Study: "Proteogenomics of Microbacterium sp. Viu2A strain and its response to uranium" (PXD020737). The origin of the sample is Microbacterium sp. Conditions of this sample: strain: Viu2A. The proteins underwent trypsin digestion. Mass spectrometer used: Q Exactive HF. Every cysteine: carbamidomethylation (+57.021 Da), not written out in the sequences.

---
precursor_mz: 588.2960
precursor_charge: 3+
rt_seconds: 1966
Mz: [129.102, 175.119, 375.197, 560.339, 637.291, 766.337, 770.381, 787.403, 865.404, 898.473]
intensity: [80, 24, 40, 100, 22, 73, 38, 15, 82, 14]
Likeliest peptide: ELRENQKVEFDAER (confidence 0.90)
PTMs: none | Elemental formula: C74H119N23O27 | Explained intensity: 60% | Backbone bonds with an ion: 6 of 13 | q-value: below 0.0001 | From protein: Cold-shock protein (NMQ05_01590, A0ACD4B760) | Observed mass: 1761.866 Da | Stretches of unproven order: E1-Q6, F10-D11, A12-E13
Identified fragments:
y1: 175.119
y3: 375.197
y5: 637.291
y6: 766.337
b6: 770.381
y7: 865.404
b7: 898.473